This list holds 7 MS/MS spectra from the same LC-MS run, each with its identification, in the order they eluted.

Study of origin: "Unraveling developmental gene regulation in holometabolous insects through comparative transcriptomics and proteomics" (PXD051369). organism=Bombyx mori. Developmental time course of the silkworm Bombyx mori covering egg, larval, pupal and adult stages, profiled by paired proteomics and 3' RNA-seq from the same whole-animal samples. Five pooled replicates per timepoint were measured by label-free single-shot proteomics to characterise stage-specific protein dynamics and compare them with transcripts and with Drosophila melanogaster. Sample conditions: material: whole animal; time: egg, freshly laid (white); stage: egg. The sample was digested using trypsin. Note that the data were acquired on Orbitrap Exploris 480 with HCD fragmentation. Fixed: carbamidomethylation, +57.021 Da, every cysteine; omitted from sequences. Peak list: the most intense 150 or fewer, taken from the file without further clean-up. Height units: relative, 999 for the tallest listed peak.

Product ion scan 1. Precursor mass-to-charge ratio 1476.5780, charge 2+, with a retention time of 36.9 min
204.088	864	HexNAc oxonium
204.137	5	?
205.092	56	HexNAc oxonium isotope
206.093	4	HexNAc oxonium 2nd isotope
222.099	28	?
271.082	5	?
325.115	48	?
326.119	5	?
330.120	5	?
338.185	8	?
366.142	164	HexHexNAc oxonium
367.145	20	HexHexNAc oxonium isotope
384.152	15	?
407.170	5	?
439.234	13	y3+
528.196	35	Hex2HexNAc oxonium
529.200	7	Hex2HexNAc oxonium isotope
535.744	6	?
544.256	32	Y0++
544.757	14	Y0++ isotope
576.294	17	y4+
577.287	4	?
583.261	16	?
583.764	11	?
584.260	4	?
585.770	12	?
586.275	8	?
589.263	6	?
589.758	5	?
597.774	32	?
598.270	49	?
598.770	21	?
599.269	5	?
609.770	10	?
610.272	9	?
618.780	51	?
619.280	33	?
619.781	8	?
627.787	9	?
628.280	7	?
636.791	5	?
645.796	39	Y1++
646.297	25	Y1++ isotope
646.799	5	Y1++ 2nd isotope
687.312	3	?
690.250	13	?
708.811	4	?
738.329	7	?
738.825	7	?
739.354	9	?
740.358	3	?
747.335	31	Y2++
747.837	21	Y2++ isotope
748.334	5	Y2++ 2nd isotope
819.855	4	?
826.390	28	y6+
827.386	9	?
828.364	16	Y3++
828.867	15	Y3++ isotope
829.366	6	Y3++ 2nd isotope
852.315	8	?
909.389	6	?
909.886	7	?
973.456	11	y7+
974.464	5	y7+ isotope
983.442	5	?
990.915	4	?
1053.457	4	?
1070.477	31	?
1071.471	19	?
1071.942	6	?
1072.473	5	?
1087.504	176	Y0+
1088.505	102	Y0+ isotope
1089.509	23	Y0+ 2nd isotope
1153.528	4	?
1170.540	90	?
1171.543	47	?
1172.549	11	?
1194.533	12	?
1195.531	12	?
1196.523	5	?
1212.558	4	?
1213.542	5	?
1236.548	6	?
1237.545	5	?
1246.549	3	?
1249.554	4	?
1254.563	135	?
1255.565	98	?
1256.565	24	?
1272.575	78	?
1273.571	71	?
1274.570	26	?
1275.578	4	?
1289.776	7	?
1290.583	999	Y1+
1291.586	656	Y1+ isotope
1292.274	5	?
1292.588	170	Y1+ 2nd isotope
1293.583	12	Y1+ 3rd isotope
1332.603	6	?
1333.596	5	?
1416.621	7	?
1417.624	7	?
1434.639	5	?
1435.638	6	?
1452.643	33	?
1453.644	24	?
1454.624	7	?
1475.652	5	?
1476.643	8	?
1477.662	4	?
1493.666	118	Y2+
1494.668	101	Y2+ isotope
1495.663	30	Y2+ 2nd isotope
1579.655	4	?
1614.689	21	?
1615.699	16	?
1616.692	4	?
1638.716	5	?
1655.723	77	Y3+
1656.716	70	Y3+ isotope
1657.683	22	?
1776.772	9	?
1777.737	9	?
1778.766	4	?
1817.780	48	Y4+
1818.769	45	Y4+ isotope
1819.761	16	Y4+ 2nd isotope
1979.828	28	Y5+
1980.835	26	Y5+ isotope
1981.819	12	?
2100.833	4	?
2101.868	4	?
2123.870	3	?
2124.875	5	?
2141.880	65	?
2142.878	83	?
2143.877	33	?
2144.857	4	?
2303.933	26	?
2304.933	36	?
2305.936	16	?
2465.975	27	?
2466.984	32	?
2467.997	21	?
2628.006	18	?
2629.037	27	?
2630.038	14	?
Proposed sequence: N(+1864.63)FSYHTYR
Probability correct: 90%
Other candidates: none found
Order not shown by the fragments: S3-Y4, T6-R8

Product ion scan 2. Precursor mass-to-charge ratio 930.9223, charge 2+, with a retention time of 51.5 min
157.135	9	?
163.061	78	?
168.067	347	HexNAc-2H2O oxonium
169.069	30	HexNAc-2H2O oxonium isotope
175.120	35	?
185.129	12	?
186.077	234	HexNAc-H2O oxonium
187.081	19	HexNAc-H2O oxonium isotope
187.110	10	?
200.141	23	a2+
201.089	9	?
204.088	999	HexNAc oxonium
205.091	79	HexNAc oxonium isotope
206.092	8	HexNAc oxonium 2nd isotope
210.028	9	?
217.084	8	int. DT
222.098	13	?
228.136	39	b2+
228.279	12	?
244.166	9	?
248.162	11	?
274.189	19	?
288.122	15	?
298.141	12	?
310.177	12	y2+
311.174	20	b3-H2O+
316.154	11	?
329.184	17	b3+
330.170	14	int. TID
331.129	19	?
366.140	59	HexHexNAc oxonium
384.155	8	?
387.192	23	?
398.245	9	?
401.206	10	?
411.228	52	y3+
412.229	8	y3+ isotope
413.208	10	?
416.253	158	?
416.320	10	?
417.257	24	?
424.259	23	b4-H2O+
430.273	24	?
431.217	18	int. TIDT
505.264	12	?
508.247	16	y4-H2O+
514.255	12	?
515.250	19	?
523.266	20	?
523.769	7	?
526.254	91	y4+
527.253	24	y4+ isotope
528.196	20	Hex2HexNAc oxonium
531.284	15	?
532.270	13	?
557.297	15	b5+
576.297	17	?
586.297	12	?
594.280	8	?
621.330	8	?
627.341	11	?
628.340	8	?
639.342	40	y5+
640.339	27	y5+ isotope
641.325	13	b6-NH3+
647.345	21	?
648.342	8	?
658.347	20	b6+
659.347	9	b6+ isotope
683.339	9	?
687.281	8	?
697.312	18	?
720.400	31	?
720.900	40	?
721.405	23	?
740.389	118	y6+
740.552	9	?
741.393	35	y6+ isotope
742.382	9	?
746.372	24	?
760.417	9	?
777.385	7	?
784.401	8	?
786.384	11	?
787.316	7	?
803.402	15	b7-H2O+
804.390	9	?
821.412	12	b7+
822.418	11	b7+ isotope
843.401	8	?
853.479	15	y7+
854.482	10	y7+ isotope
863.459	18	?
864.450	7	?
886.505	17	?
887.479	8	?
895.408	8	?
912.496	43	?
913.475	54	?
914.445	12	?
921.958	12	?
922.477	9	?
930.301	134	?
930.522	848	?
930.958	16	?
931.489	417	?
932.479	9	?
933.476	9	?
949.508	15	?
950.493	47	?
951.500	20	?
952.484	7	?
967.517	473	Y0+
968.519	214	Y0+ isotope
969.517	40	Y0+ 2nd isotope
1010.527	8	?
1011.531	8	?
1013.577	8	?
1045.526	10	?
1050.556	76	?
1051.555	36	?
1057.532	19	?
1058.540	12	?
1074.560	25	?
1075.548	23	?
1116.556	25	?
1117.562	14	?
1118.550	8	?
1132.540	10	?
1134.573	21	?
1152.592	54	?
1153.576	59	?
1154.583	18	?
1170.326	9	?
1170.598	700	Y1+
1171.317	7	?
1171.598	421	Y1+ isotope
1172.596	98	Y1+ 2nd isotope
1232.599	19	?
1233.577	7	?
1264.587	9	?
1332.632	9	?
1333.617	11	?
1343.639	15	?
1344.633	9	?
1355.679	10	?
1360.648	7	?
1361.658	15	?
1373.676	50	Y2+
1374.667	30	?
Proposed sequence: N(+892.32)ITIDTYK via the M+1 peak
Probability correct: 90%
Other candidates: none found
Order not shown by the fragments: none

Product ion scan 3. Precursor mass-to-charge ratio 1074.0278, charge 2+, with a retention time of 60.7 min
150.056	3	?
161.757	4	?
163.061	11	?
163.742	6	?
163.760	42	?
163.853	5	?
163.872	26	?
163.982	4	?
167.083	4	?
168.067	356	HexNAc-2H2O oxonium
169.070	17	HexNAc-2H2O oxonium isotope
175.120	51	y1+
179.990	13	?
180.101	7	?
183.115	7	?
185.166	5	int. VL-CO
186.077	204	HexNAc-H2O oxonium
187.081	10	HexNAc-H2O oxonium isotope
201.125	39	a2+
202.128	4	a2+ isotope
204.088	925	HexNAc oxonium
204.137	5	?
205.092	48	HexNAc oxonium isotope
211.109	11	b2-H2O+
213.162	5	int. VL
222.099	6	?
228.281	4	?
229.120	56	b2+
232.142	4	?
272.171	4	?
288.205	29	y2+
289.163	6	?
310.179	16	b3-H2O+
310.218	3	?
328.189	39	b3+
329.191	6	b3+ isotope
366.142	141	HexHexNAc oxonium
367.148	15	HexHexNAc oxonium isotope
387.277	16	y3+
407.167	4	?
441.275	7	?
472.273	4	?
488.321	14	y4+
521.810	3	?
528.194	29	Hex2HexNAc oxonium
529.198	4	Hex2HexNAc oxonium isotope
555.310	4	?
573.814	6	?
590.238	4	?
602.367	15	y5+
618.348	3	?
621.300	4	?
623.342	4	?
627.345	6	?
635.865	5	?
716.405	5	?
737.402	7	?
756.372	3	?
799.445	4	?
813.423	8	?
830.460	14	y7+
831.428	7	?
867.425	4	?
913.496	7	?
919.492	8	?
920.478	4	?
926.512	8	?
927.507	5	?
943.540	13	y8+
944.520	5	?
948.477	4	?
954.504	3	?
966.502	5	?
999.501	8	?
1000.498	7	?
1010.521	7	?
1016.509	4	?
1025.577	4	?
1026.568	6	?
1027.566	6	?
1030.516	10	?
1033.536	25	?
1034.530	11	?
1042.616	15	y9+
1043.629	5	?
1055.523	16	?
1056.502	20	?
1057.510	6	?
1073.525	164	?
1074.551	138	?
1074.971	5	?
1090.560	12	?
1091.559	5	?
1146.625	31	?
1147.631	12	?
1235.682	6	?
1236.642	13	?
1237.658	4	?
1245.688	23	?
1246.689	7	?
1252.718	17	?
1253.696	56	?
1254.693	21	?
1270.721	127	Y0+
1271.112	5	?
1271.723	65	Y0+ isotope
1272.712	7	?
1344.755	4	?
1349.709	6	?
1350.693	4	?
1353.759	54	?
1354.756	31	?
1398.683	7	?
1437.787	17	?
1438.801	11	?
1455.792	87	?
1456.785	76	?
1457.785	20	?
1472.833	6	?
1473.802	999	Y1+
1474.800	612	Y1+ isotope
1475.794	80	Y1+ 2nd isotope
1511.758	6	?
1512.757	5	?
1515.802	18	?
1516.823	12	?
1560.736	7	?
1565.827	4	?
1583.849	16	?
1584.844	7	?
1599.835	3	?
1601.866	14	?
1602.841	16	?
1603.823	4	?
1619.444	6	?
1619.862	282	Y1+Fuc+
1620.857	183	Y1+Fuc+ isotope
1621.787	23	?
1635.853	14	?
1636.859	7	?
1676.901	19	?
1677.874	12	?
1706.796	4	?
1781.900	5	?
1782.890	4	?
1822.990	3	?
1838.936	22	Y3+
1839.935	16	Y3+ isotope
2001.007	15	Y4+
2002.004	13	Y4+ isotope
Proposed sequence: EVVLNN(+876.32)NTVIR
Probability correct: 90%
Other candidates: none found
Source protein: Serine protease nudel (692672, A0A8R2C6P3)
Organism: Bombyx mori
Order not shown by the fragments: E1-V2

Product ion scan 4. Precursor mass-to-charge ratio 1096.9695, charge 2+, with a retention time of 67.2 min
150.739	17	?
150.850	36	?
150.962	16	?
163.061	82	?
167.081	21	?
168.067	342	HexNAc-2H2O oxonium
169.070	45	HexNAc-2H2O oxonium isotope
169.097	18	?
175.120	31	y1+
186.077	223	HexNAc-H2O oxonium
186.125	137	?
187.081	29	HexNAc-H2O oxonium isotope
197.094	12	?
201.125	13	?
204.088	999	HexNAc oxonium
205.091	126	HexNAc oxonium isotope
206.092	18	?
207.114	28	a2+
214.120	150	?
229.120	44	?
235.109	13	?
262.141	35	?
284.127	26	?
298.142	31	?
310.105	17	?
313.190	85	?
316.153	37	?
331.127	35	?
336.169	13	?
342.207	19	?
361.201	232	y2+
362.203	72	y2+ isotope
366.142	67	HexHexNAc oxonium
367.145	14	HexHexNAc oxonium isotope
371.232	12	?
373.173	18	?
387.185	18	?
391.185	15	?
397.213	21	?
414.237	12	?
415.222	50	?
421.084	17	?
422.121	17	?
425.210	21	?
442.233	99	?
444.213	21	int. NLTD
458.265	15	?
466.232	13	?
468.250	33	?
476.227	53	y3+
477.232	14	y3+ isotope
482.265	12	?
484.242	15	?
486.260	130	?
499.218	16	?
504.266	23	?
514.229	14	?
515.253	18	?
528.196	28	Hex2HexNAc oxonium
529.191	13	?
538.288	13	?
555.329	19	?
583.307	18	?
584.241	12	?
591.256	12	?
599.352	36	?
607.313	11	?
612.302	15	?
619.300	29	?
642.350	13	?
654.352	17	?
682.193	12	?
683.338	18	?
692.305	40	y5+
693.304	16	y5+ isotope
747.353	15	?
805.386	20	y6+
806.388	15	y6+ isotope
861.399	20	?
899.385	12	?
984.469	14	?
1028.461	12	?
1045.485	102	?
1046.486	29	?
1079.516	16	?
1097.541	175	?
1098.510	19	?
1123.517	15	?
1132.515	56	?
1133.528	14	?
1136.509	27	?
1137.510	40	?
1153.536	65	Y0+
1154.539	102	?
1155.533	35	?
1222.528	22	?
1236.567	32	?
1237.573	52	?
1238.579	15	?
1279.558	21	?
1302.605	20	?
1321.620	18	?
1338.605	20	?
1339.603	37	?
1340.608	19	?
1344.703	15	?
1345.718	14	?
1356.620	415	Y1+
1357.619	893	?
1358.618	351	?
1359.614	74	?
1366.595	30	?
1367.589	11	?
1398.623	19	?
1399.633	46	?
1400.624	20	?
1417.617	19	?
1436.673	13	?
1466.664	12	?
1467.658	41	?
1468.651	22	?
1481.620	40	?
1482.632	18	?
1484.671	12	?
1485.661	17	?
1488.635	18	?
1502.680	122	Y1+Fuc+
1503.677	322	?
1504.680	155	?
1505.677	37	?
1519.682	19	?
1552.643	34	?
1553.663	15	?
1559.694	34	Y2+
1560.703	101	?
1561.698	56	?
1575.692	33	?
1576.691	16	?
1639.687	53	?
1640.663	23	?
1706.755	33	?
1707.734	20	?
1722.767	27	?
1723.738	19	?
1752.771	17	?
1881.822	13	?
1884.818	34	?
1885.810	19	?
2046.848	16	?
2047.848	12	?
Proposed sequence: AYNLTDDWR plus an N-glycan near 1038 Da; its composition is open, taking the precursor as the M+1 isotope peak
Probability correct: 90%
Other candidates: none found

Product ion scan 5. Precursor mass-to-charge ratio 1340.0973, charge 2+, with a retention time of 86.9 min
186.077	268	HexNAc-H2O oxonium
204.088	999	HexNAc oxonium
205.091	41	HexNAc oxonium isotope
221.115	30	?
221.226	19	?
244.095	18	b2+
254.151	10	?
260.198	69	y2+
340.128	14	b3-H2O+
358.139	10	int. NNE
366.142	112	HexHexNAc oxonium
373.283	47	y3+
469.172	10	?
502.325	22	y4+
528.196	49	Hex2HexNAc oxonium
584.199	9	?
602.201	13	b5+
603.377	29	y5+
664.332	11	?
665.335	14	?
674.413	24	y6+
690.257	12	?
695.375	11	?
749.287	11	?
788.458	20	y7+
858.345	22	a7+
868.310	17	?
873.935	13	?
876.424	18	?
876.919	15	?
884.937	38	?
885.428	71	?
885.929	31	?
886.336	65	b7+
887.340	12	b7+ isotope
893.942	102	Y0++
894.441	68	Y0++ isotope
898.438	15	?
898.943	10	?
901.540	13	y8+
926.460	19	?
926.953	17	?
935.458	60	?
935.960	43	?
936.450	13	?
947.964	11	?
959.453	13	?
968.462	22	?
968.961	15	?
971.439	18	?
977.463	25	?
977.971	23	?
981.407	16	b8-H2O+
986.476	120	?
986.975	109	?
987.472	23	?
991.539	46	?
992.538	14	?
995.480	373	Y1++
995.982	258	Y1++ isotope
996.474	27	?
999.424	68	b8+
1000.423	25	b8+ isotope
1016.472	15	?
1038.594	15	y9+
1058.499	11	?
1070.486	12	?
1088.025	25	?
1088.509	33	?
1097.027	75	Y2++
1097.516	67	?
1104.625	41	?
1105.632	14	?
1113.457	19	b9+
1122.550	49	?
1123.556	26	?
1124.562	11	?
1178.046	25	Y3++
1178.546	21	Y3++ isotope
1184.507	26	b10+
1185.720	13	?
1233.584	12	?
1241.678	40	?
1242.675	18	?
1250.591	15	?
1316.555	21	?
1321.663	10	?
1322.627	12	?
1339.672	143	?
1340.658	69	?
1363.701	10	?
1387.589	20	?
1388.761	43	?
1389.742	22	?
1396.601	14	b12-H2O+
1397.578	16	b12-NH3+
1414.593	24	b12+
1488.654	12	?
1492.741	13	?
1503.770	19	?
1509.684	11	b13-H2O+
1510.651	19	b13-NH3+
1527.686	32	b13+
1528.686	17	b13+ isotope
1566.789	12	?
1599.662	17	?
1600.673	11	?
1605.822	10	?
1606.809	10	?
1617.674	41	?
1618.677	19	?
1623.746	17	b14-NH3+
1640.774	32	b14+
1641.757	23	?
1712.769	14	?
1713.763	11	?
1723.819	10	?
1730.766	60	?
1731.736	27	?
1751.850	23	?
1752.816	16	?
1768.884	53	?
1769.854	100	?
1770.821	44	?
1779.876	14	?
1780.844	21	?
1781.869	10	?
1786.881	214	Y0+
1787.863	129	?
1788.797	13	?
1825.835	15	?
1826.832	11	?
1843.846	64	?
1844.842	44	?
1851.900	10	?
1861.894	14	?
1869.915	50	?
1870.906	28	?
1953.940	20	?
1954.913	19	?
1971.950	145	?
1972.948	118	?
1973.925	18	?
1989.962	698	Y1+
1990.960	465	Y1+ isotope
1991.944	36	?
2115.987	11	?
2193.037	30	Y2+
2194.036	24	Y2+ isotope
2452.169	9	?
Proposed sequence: ENNEDFHLN(+892.32)ATELLK
Probability correct: 90%
Other candidates: none found
Source protein: Egg-specific protein (693022, Q17219)
Organism: Bombyx mori
Order not shown by the fragments: E1-N2, N3-D5

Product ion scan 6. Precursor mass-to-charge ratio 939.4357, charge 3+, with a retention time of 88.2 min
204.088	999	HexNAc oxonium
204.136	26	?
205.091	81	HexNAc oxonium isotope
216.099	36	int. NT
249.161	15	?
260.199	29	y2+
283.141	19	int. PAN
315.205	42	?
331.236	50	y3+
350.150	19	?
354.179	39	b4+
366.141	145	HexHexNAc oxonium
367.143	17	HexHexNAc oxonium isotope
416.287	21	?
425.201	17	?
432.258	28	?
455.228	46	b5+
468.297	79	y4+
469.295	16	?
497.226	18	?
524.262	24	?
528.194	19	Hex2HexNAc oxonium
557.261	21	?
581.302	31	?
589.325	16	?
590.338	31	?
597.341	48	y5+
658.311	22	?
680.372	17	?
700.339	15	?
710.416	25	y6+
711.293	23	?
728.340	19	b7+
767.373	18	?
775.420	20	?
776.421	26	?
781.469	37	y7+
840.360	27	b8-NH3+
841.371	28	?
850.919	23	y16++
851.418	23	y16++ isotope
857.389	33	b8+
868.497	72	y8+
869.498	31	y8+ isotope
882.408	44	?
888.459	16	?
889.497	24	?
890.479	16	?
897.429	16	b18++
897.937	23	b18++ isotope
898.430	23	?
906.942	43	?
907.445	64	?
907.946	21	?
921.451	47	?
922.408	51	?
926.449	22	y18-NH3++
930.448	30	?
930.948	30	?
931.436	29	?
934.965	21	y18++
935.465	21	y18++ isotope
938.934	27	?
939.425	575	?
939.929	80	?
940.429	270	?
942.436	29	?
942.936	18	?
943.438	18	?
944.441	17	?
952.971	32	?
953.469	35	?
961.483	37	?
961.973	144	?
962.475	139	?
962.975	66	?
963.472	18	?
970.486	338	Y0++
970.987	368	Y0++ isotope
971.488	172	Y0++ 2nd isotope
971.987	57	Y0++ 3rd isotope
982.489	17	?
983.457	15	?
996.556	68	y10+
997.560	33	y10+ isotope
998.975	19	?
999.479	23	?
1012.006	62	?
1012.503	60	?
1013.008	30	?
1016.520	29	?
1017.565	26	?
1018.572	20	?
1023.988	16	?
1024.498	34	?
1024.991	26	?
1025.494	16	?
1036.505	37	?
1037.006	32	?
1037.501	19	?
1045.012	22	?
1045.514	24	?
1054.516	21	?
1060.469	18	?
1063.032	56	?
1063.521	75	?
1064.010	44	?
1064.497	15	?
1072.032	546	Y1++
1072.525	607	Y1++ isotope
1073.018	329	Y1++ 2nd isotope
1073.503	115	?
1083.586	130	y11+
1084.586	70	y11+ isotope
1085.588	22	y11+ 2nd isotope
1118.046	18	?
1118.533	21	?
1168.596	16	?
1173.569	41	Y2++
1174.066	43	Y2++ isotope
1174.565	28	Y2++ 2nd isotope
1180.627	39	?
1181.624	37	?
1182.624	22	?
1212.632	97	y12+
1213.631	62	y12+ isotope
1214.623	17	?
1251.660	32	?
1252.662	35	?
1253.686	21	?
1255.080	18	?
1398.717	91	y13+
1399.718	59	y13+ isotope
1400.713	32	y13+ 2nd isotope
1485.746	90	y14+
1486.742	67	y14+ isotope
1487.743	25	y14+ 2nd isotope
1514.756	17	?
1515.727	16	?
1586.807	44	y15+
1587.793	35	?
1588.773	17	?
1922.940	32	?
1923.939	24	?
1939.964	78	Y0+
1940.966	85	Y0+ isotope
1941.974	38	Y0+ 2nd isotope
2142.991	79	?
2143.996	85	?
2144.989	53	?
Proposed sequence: APANTSWESGASALEHALK plus an N-glycan near 876 Da; its composition is open
Probability correct: 90%
Other candidates: none found

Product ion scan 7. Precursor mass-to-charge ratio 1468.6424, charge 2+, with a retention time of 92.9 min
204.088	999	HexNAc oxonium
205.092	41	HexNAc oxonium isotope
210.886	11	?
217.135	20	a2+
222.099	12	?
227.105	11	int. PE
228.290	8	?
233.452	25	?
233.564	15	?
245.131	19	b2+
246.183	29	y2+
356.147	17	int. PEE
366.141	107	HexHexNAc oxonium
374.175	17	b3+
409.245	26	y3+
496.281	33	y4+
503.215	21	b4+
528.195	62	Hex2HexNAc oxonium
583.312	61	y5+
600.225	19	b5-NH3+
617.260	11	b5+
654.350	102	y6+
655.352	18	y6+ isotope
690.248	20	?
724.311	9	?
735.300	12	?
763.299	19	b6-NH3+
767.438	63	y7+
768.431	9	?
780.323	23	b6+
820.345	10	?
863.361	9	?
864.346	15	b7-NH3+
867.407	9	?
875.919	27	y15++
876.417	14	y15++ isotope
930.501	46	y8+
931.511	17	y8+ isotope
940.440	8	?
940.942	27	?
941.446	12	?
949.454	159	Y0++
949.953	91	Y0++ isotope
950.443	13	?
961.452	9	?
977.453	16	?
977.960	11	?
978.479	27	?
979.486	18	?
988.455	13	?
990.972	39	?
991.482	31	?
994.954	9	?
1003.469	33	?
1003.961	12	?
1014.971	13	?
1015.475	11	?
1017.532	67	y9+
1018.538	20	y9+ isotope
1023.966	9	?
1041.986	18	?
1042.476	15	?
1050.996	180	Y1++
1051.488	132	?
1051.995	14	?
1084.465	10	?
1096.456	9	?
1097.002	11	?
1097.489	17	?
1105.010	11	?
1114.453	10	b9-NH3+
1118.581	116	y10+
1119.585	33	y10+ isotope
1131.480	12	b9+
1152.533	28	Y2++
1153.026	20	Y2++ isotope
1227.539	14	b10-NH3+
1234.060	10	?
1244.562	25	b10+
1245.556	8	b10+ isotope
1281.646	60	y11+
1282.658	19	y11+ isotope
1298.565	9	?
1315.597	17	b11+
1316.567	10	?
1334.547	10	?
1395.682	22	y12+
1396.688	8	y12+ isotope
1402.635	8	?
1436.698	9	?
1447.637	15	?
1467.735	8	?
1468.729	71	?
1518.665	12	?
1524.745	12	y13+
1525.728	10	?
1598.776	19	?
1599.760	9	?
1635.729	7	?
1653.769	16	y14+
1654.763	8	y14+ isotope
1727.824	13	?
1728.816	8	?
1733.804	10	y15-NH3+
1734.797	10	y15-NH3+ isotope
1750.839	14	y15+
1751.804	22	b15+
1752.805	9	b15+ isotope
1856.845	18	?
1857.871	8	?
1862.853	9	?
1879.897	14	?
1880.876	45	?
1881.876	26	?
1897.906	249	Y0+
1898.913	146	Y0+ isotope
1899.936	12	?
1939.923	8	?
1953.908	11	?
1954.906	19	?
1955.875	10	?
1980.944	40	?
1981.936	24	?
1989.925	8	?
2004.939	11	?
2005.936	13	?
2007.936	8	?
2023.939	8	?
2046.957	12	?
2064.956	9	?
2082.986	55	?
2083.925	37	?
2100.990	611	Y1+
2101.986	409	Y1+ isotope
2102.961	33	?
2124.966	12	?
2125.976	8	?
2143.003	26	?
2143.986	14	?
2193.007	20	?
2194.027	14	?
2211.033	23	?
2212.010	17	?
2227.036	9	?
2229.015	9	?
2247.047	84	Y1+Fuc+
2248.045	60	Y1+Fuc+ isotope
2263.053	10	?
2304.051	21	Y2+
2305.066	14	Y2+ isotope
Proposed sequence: FPEEN(+1038.38)YTSYIASSYVK
Probability correct: 90%
Other candidates: none found
Order not shown by the fragments: none